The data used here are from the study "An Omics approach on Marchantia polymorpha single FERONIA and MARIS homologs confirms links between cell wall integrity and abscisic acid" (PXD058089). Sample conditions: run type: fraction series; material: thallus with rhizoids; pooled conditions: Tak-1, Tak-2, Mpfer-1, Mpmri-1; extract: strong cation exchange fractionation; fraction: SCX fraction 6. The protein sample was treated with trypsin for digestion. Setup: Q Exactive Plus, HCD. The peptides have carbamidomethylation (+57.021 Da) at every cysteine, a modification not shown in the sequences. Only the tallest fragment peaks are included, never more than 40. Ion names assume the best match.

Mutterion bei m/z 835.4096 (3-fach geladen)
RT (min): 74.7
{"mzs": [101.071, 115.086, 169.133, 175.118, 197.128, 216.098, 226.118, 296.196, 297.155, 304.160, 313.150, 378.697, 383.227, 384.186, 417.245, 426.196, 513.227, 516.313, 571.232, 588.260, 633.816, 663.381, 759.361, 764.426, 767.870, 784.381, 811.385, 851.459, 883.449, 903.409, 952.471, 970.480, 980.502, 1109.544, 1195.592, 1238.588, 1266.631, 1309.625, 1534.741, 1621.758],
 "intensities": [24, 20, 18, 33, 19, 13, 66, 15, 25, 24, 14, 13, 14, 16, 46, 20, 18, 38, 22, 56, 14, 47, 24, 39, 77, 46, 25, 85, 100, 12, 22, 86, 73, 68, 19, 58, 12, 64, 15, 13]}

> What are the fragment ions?
y1 +R 175.12; y2 +E 304.16; y3 +L 417.25; y4 +V 516.31; y5 +F 663.38; y6 +T 764.43; y7 +S 851.46; y8 +E 980.50; y9 +E 1109.54; y10 +E 1238.59; y11 +A 1309.63; y13 +PQ 1534.74; y13++ 767.87; y14 +S 1621.76; y14++ 811.39; b5 588.26; b7 +PV 784.38; b8 +V 883.45; b9 +S 970.48; b11 +PQ 1195.59; b12 +A 1266.63; b12++ 633.82; y13-NH3++ 759.36; b5-NH3 571.23; b9-H2O 952.47; internal PV-CO 169.13; internal PV 197.13; internal SQ 216.10; internal QP 226.12; internal PVV 296.20; internal PQA 297.16; internal SQP 313.15; internal PVVS 383.23; internal SPQA 384.19; internal PQAE 426.20; immonium Q 101.07

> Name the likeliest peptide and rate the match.
KEDSQPVVSPQAEEESTFVLER
Assignment confidence: confident, 99%

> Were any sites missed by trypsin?
The peptide has 1, after K1.